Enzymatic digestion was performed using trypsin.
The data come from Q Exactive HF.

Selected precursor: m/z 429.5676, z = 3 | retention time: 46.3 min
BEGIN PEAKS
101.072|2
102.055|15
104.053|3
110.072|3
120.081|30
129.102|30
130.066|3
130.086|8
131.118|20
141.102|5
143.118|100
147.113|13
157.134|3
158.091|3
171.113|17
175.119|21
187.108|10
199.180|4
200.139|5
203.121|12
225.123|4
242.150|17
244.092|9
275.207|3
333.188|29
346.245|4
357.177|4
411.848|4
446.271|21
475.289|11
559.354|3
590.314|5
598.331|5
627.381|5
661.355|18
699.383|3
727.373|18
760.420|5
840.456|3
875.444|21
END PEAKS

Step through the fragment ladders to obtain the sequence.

For the precursor at m/z 429.5676 in charge state 3+, the neutral mass is 1285.681 Da.

y series, C-terminal residue first, counted from water plus a proton (19.018):
y1 147.113: +128.095 = K
y2 275.207: +128.094 = K
y3 346.245: +71.038 = A
y4 475.289: +129.044 = E
y5 590.314: +115.025 = D
y6 661.355: +71.041 = A
y7 760.420: +99.065 = V
y8 875.444: +115.024 = D
Step from the final y ion to the whole peptide (MH+): 411.24 = residues not identified by this step

The steps fix [411.24]DVADEAKK, where a mass stands for residues that they leave open.

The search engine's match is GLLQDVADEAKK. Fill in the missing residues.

GLLQ weighs 411.248, for the gap of 411.24.
The whole peptide comes to 1285.688 Da, against 1285.681 measured.

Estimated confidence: strong, 90%
Assigned peaks:
  147.113 y1
  275.207 y2
  346.245 y3
  475.289 y4
  590.314 y5
  661.355 y6
  760.420 y7
  875.444 y8
  171.113 b2
  129.102 y1-H2O
  130.086 y1-NH3
  143.118 a2
  200.139 int AK
  242.150 int LQ
  244.092 int QD
  357.177 int LQD
  101.072 imm(Q)
  102.055 imm(E)
Likely interfering peptide: ARAGIEELLGTR [z=3] - y1 175.119, y3 333.188, y4 446.271, y5 559.354, b6 598.331, b7 727.373, b8 840.456